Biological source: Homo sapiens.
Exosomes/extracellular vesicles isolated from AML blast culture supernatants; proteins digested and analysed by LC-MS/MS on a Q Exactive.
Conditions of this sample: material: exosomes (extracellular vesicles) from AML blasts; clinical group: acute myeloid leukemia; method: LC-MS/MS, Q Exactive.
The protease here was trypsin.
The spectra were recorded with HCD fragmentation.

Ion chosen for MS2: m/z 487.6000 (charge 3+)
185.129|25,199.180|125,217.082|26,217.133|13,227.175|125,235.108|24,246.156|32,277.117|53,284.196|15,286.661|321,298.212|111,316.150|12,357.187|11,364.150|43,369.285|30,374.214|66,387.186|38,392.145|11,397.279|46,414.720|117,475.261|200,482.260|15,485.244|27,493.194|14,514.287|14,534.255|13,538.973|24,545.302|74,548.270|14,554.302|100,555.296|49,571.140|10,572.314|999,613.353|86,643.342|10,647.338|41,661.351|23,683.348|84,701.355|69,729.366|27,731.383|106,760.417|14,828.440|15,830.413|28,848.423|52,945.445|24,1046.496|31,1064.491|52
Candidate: ILAVTDFEPTQAR (firm)
Modified residues: none; Molecular formula: C65H105N17O21; Monoisotopic mass: 1459.7671 Da; Mass error: +7.6 ppm; Bonds covered: 9 of 12; Organism: Homo sapiens; Neutral mass: 1459.778 Da; Order not fixed by the main ion series: T5-D6, A12-R13
Annotation: 185.129 int(LA), 199.180 a2, 217.082 int(TD), 227.175 b2, 246.156 y2, 277.117 int(FE), 284.196 int(LAV), 286.661 y5++, 298.212 b3, 316.150 int(VTD), 357.187 y3-NH3, 364.150 int(TDF), 369.285 a4, 374.214 y3, 387.186 int(AVTD), 392.145 int(DFE), 397.279 b4, 475.261 y4, 493.194 int(TDFE), 554.302 y5-H2O, 572.314 y5, 613.353 b6, 683.348 y6-H2O, 701.355 y6, 760.417 b7, 830.413 y7-H2O, 848.423 y7, 945.445 y8-H2O, 1046.496 y9-H2O, 1064.491 y9